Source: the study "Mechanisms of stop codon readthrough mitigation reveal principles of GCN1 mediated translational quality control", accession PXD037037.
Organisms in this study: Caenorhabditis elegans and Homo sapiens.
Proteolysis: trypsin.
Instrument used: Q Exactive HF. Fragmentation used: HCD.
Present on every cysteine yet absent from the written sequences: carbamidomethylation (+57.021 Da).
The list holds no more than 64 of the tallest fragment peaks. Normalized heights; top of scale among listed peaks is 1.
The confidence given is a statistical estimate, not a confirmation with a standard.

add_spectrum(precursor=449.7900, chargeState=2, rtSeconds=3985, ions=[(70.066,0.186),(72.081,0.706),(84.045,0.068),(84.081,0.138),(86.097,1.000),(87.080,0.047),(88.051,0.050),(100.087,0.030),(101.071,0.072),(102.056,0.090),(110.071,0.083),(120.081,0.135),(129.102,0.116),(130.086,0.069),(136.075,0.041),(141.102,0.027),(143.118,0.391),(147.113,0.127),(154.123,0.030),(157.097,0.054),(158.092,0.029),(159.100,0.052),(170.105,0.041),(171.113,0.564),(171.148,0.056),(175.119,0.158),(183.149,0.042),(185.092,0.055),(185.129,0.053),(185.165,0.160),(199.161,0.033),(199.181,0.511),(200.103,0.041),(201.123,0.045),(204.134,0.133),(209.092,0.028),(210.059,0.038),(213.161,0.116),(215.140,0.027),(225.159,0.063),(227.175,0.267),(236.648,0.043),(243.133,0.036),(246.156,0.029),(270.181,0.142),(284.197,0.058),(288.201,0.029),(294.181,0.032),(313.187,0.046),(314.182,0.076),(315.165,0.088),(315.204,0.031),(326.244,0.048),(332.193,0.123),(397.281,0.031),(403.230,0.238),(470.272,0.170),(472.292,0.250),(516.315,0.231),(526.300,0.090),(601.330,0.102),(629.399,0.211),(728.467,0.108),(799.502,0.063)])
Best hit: VAVLLAQGK (confidence 99%)
Mass error: +0.8 ppm; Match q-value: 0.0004; Source protein: ER membrane protein complex subunit 2 (emc-2, O76630); Taxon: Caenorhabditis elegans; Measured neutral mass: 897.565 Da
Annotation: imm(L/I) 86.097; imm(V) 72.081; b2 171.113; int. LL-CO 199.181; a2 143.118; int. LL 227.175; y4 403.230; y5 516.315; y6 629.399; int. VL-CO 185.165; b3 270.181; imm(K-NH3) 84.081; y2 204.134; y1 147.113; y3 332.193; y1-H2O 129.102; int. VL 213.161; y7 728.467; y3-NH3 315.165; y3-H2O 314.182; imm(Q) 101.071; y1-NH3 130.086; imm(Q-NH3) 84.045; y8 799.502; int. AVL 284.197; int. LA 185.129; int. VLL 326.244; int. LAQ 313.187; int. AQ 200.103; y6²⁺ 315.204; int. AVLL 397.281